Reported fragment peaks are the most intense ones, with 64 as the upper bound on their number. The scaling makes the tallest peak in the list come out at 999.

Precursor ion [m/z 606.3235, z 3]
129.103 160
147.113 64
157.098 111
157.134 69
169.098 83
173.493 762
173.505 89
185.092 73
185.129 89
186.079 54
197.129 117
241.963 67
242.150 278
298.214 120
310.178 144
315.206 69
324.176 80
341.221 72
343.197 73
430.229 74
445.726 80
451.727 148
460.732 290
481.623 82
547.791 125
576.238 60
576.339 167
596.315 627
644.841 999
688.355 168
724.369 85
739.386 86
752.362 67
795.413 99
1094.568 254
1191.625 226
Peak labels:
* 157.10 = int. SP-CO
* 169.10 = int. AP
* 185.09 = int. SP
* 242.15 = b3
* 341.22 = b4
* 547.79 = y9²⁺
* 596.32 = y10²⁺
* 644.84 = y11²⁺
* 688.36 = y12²⁺
* 724.37 = y5
* 795.41 = y6
* 1094.57 = y9
* 1191.63 = y10
ID: AAVVTSPPPTTAPHK(cm)ER
Match confidence: 0.70

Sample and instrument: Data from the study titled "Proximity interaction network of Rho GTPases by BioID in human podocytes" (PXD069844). The sample analysed here came from Homo sapiens. Experimental condition: material: immortalized podocytes, streptavidin pulldown; treatment: BioID bait Rac1; genotype: wild type. Proteins were subjected to digestion with trypsin. Mass spectrometer used: Orbitrap Fusion.